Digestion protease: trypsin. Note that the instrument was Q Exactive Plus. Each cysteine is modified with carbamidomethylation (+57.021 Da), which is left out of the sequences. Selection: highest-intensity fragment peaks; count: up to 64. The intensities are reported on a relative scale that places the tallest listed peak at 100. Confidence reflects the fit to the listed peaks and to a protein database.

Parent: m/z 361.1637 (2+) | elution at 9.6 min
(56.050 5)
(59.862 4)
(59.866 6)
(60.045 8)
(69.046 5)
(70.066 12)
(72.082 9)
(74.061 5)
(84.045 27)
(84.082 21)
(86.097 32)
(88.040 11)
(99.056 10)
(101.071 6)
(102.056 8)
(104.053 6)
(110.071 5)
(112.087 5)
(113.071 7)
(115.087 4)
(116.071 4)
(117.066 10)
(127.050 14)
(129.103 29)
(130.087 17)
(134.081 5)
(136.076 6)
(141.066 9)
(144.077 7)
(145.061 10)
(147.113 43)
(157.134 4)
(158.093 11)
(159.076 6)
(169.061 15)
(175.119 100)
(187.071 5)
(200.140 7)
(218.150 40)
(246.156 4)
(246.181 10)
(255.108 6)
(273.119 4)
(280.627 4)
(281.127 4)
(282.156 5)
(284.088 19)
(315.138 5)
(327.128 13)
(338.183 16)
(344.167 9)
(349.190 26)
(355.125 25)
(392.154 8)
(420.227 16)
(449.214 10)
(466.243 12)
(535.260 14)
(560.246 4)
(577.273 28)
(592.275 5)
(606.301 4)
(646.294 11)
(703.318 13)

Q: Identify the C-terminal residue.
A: The residue is lysine (K).

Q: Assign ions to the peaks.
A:
  147.113 y1
  218.150 y2
  349.190 y3
  420.227 y4
  535.260 y5
  592.275 y6
  187.071 b2
  129.103 y1-H2O
  130.087 y1-NH3
  200.140 y2-H2O
  169.061 b2-H2O
  284.088 b3-H2O
  355.125 b4-H2O
  102.056 a1
  159.076 a2
  84.045 Imm-E-H2O
  84.082 Imm-K-NH3
  88.040 Imm-D
  104.053 Imm-M

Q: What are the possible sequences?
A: EGDAMAK - very strong, 99%

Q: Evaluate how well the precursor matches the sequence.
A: Compared with the calculated m/z (361.1629), the error amounts to +2.2 ppm.

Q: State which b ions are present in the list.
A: b2.